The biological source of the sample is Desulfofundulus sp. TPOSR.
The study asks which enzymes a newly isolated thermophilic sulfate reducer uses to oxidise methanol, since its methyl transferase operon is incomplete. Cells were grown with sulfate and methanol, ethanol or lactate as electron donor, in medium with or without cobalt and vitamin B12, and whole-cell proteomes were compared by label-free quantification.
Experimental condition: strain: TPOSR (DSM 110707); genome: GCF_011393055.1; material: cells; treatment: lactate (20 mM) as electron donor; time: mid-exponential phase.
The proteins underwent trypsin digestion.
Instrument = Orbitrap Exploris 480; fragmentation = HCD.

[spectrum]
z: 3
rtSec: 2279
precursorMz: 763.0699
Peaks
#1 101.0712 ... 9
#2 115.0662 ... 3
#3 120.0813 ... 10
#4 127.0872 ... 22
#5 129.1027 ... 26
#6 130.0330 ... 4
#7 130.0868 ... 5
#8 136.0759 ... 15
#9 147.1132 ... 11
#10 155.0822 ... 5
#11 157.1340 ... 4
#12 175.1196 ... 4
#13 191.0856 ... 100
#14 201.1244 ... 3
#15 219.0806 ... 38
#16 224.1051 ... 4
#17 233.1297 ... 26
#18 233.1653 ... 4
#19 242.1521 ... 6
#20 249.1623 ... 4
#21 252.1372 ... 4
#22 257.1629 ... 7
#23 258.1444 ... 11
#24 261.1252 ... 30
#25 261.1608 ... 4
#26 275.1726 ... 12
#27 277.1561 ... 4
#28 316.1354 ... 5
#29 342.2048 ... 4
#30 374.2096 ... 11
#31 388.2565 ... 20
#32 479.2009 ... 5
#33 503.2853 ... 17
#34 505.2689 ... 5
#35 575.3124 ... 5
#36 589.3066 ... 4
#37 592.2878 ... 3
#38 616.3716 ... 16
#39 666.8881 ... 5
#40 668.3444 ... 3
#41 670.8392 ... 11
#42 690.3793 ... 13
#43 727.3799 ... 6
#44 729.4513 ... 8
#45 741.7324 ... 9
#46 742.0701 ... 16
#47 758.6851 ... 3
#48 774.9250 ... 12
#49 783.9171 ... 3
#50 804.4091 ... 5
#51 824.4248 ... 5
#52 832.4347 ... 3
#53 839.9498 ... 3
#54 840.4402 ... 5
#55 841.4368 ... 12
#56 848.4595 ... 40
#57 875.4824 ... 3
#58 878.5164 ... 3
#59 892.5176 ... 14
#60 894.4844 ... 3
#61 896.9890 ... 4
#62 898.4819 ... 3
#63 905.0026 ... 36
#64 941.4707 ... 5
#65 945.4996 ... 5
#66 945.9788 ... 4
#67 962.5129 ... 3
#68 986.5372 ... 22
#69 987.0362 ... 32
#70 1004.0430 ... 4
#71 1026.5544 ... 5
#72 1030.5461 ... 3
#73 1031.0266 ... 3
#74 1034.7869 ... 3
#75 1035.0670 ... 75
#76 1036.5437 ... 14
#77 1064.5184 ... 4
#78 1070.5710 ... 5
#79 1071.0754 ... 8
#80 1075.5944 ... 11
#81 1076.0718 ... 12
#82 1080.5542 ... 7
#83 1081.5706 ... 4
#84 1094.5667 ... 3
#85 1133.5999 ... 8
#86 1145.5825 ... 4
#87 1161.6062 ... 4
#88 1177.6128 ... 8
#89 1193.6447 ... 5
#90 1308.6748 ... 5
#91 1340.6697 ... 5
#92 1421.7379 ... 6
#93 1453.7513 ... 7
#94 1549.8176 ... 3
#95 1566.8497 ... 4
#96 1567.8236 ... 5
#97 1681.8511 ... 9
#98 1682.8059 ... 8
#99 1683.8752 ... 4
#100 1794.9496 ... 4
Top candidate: M(+15.99)APYIFTDRNGIYIIDLQK, probability 0.99
Mods: oxidation on M1; Chemical formula: C105H163N25O30S; Monoisotopic mass: 2286.1718 Da; Error: +7.0 ppm; Bonds covered: 14 of 18; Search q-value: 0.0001; Measured neutral mass: 2286.188 Da
Marked peaks: 147.1132 (y1 +K) | 275.1726 (y2 +Q) | 388.2565 (y3 +L) | 503.2853 (y4 +D) | 616.3716 (y5 +I) | 729.4513 (y6 +I) | 892.5176 (y7 +Y) | 666.8881 (y11++) | 774.9250 (y13++ +TD) | 848.4595 (y14++ +F) | 905.0026 (y15++ +I) | 986.5372 (y16++ +Y) | 1035.0670 (y17++ +P) | 690.3793 (y17+++) | 1070.5710 (y18++ +A) | 219.0806 (b2 +M(+15.99)A) | 316.1354 (b3 +P) | 479.2009 (b4 +Y) | 592.2878 (b5 +I) | 129.1027 (y1-H2O) | 130.0868 (y1-NH3) | 257.1629 (y2-H2O) | 258.1444 (y2-NH3) | 875.4824 (y7-NH3) | 839.9498 (y14-NH3++) | 1026.5544 (y17-NH3++) | 155.0822 (b2-CH4SO) | 252.1372 (b3-CH4SO) | 941.4707 (b16-H2O++) | 191.0856 (a2) | 741.7324 (p-CH4SO+++) | 233.1297 (internal-PY-CO) | 233.1653 (internal-IF-CO) | 242.1521 (internal-LQ) | 249.1623 (internal-YI-CO) | 261.1252 (internal-PY) | 261.1608 (internal-IF) | 277.1561 (internal-YI) | 342.2048 (internal-IID) | 374.2096 (internal-PYI) | 505.2689 (internal-YIID) | 101.0712 (Q immonium) | 120.0813 (F immonium) | 136.0759 (Y immonium) | 742.0701 (p-CH4SO+++ isotope) | 987.0362 (y16++ isotope) | 1071.0754 (y18++ isotope)